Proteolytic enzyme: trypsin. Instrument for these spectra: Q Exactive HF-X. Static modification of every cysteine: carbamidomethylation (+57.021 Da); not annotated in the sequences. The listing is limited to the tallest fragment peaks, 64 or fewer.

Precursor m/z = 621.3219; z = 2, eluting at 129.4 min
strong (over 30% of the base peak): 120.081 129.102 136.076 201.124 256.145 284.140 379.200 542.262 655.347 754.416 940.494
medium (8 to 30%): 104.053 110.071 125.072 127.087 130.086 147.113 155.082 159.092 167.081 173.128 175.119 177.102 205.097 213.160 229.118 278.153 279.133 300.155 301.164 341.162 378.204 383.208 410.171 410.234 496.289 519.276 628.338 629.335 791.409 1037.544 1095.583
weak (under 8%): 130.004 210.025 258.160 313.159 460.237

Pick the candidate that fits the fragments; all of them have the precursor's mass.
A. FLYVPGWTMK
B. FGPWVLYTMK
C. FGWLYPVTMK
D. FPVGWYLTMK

Option: B; peptide: FGPWVLYTMK. The b and y ion matches total 3 for A, 10 for B, 6 for C and 4 for D.

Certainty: 99%
Assigned peaks: {"Imm-M": 104.05, "Imm-F": 120.08, "int GP-CO": 127.09, "y1-H2O": 129.10, "y1-NH3": 130.09, "Imm-Y": 136.08, "y1": 147.11, "int GP": 155.08, "Imm-W": 159.09, "a2": 177.10, "b2": 205.10, "int VL": 213.16, "y2": 278.15, "b3-H2O": 284.14, "int GPW": 341.16, "int LYT": 378.20, "y3": 379.20, "int PWV": 383.21, "int PWVL": 496.29, "y8++": 519.28, "y4": 542.26, "y5": 655.35, "y6": 754.42, "y7": 940.49, "y8": 1037.54}